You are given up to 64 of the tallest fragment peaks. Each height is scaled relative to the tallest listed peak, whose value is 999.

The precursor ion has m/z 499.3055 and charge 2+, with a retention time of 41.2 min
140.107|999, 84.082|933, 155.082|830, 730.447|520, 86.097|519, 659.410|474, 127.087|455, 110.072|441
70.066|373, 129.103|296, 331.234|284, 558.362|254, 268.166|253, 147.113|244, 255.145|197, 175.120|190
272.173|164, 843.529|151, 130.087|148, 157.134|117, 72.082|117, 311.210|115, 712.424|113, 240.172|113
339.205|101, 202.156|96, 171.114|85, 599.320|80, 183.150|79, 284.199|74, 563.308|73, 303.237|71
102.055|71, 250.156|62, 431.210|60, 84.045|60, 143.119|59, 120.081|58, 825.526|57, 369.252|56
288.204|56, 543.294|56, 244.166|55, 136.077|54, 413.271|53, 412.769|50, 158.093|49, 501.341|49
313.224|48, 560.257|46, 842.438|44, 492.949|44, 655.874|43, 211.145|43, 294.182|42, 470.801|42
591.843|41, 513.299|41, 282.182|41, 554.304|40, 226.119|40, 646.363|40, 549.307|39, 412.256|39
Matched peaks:
ion	m/z
y1 +K	147.113
y2 +K[+56.0262]	331.234
y4 +GI	501.341
y5 +G	558.362
y6 +T	659.410
y7 +A	730.447
y8 +L	843.529
y9++ +P	470.801
b2 +GP	155.082
b3 +L	268.166
b4 +A	339.205
y1-H2O	129.103
y1-NH3	130.087
y2-H2O	313.224
y8-H2O	825.526
b3-H2O	250.156
a2	127.087
a3	240.172
a4	311.210
internal-GI-CO	143.119
internal-GI	171.114
internal-PL-CO	183.150
internal-PL	211.145
internal-PLA	282.182
internal-GGIK[+56.0262]	412.256
P immonium	70.066
K-NH3 immonium	84.082
L/I immonium	86.097
Match: GPLATGGIK[+56.0262]K
Estimated confidence: 90%
PTMs: propionylation on K9; Formula: C45H80N12O13; Calculated monoisotopic mass: 996.5968 Da; Matched intensity: 63%; Backbone bonds with an ion: 8 of 9; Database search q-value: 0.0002; Neutral mass: 996.596 Da

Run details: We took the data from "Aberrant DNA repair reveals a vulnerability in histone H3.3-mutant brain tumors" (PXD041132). The origin of the sample is Homo sapiens. Recorded for this sample: strain: U2OS; material: cells (histone gel bands from total extract). Proteolysis was carried out with trypsin. The fragmentation method was HCD, and the measurements were made on Q Exactive HF.